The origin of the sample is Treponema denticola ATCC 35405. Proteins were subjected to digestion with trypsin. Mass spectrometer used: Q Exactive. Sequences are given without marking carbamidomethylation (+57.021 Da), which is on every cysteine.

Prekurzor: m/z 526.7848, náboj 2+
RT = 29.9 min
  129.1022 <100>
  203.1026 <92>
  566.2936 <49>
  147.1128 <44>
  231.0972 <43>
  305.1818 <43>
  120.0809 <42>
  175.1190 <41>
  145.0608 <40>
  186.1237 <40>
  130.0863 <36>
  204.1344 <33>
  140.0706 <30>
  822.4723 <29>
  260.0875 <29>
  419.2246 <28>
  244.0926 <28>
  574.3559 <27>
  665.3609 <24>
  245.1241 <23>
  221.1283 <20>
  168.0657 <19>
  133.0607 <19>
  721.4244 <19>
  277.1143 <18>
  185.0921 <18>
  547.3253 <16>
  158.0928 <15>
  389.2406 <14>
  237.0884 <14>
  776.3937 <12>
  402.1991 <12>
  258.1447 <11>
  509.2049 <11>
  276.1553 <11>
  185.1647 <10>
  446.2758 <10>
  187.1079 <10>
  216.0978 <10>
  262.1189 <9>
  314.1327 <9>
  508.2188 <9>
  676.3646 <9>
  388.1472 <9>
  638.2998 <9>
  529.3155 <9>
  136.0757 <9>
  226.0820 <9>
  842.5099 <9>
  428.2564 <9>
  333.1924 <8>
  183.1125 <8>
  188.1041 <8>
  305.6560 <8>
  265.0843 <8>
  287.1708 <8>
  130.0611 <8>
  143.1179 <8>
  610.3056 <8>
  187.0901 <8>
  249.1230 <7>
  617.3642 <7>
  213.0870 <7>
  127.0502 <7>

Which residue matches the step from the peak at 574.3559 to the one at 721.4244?
The step is 147.0685; phenylalanine (F) has residue mass 147.0684 and matches it.

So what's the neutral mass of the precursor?
Computed: 1051.555 Da. Method: (m/z − 1.00728) × 2.

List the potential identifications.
{"TETFGKLEK": "near certain, 99%"}

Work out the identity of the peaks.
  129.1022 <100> y1-H2O
  203.1026 <92> a2
  566.2936 <49> none
  147.1128 <44> y1
  231.0972 <43> b2
  305.1818 <43> none
  120.0809 <42> F immonium
  175.1190 <41> none
  145.0608 <40> none
  186.1237 <40> none
  130.0863 <36> y1-NH3
  204.1344 <33> none
  140.0706 <30> none
  822.4723 <29> y7
  260.0875 <29> none
  419.2246 <28> none
  244.0926 <28> none
  574.3559 <27> y5
  665.3609 <24> none
  245.1241 <23> none
  221.1283 <20> none
  168.0657 <19> none
  133.0607 <19> none
  721.4244 <19> y6
  277.1143 <18> none
  185.0921 <18> none
  547.3253 <16> none
  158.0928 <15> none
  389.2406 <14> y3
  237.0884 <14> none
  776.3937 <12> none
  402.1991 <12> none
  258.1447 <11> y2-H2O
  509.2049 <11> none
  276.1553 <11> y2
  185.1647 <10> none
  446.2758 <10> internal FGKL
  187.1079 <10> none
  216.0978 <10> none
  262.1189 <9> none
  314.1327 <9> b3-H2O
  508.2188 <9> none
  676.3646 <9> none
  388.1472 <9> none
  638.2998 <9> none
  529.3155 <9> none
  136.0757 <9> none
  226.0820 <9> none
  842.5099 <9> none
  428.2564 <9> none
  333.1924 <8> internal FGK
  183.1125 <8> none
  188.1041 <8> none
  305.6560 <8> none
  265.0843 <8> none
  287.1708 <8> none
  130.0611 <8> none
  143.1179 <8> none
  610.3056 <8> none
  187.0901 <8> none
  249.1230 <7> none
  617.3642 <7> none
  213.0870 <7> b2-H2O
  127.0502 <7> none

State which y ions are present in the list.
y1, y2, y3, y5, y6 and y7.